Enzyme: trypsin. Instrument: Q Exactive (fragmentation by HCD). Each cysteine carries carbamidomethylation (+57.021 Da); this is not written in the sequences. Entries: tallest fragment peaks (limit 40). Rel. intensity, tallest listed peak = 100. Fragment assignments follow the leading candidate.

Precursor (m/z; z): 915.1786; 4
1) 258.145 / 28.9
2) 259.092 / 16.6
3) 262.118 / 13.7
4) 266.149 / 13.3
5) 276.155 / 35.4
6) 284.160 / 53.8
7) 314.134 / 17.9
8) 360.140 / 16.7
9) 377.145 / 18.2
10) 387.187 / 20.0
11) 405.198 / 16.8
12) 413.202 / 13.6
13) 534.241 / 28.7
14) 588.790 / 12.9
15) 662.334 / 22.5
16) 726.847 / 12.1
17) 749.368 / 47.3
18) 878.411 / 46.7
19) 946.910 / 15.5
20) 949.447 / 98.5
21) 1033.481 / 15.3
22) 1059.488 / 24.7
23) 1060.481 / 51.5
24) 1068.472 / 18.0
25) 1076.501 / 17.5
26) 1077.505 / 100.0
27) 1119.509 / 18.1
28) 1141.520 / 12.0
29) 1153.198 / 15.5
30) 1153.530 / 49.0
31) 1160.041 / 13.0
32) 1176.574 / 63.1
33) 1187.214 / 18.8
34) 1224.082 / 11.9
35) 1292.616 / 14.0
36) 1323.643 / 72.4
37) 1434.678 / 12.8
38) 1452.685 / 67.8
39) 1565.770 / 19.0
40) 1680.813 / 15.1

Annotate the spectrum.
y2 = 276.155; y3 = 405.198; y4 = 534.241; y5 = 662.334; y6 = 749.368; y7 = 878.411; y8 = 949.447; y9 = 1077.505; y10 = 1176.574; y10 2+ = 588.790; y11 = 1323.643; y12 = 1452.685; y12 2+ = 726.847; y13 = 1565.770; y19 2+ = 1160.041; y20 2+ = 1224.082; y21 2+ = 1292.616; y26 3+ = 1033.481; y27 3+ = 1076.501; y28 3+ = 1119.509; y29 3+ = 1153.198; y2-H2O = 258.145; y3-H2O = 387.187; y9-H2O = 1059.488; y9-NH3 = 1060.481; y12-H2O = 1434.678; b3-H2O = 284.160; b4-H2O = 413.202; internal EE = 259.092; internal FN = 262.118; internal TEE = 360.140; internal DFN = 377.145; y29 3+ M+1 = 1153.530

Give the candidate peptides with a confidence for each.
VTTEEGDGWVHKDYVDFNIEFVQAESKEEEK
Chance of being right: 99%

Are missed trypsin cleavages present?
Cleavage was missed after K12 and K27, for a total of 2.

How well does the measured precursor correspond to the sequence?
With a calculated m/z of 915.1771, the error comes to +1.6 ppm.

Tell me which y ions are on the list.
y2, y3, y4, y5, y6, y7, y8, y9, y10, y11, y12, y13, y19, y20, y21, y26, y27, y28 and y29.